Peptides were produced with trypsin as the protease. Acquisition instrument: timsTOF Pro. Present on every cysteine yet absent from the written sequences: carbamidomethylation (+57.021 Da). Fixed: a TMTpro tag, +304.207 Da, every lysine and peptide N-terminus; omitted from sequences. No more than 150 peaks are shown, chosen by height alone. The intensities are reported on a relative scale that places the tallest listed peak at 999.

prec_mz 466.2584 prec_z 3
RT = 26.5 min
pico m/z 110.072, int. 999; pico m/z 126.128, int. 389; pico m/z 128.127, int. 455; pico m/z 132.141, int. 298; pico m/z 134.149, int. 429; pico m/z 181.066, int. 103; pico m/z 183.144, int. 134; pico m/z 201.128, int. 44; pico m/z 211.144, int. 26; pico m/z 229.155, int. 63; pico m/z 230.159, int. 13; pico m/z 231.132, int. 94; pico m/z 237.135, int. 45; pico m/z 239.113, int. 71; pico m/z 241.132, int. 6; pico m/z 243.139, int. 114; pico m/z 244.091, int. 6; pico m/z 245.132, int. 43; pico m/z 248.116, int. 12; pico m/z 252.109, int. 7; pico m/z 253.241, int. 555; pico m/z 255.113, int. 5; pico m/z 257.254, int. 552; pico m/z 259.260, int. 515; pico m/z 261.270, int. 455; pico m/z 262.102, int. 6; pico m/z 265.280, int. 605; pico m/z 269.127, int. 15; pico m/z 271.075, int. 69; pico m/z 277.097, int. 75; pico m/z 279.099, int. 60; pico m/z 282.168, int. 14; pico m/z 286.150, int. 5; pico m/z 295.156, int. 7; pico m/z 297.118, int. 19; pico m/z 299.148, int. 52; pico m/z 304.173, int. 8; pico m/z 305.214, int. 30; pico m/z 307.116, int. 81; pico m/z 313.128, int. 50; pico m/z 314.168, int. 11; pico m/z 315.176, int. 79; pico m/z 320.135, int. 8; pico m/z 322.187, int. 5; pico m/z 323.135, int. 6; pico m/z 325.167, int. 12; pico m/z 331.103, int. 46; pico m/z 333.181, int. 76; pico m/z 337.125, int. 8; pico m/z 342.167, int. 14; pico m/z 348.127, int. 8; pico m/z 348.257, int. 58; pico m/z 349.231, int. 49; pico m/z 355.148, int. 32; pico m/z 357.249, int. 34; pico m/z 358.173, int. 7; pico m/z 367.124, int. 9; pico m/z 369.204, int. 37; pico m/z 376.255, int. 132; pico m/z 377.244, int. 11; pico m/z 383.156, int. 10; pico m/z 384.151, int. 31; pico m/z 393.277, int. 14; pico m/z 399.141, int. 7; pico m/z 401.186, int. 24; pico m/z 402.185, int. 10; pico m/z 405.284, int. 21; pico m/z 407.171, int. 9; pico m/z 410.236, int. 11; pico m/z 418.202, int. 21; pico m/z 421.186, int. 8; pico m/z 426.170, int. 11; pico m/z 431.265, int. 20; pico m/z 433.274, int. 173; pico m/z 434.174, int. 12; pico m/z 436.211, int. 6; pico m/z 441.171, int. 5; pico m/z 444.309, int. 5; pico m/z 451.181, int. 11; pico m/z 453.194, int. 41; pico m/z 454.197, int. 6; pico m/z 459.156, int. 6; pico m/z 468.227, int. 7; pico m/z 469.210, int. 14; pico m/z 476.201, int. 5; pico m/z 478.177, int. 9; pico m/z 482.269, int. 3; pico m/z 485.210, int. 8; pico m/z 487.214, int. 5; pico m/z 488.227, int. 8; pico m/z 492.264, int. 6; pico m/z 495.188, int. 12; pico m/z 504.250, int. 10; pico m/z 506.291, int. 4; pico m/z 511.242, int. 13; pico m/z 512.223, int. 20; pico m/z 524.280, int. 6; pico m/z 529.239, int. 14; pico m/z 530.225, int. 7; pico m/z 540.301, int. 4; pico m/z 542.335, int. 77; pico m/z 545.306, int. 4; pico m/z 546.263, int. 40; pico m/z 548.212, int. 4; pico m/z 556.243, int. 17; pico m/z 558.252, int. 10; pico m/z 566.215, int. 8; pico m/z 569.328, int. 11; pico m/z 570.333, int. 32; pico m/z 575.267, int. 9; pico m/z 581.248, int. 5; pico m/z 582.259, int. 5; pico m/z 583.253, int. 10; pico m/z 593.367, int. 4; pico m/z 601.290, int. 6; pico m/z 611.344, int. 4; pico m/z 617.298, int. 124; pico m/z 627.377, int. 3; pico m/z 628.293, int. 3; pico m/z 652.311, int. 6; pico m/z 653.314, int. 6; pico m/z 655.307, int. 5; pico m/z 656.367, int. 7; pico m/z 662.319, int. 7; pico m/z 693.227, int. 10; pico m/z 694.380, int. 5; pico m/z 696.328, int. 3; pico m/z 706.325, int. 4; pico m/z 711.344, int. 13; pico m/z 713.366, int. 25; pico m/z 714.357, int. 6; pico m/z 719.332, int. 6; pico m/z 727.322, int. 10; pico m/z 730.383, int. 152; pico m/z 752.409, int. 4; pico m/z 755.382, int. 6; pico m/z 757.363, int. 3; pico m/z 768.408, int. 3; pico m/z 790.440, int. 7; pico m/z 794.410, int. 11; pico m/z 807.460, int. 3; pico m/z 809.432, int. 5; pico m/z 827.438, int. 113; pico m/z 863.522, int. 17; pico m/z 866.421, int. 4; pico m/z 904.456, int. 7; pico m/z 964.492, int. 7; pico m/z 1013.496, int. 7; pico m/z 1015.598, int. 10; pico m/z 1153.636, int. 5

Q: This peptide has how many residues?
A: It has 10 residues.

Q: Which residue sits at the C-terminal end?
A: It is arginine (R).

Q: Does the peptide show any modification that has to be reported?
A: None to report.

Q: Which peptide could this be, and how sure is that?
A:
- AGHPLAQNER: confident, 99%

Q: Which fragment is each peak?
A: Imm-H = 110.072, reporter = 126.128, reporter = 128.127, reporter = 132.141, reporter = 134.149, y2-H2O+ = 286.150, intact tag = 305.214, a1+ = 348.257, b1+ = 376.255, a2+ = 405.284, y3+ = 418.202, b2+ = 433.274, internal-PLAQN = 524.280, y4-NH3+ = 529.239, a3+ = 542.335, y4+ = 546.263, b3+ = 570.333, y5+ = 617.298, y6-NH3+ = 713.366, y6+ = 730.383, y7-H2O+ = 809.432, y7+ = 827.438, y8+ = 964.492

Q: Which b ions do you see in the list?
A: b1, b2 and b3.

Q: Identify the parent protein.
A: Sorting nexin-12 isoform X1 (Snx12, A0A9J7GIA3), residues 131 to 140; it is shared, with other genes numbering 8.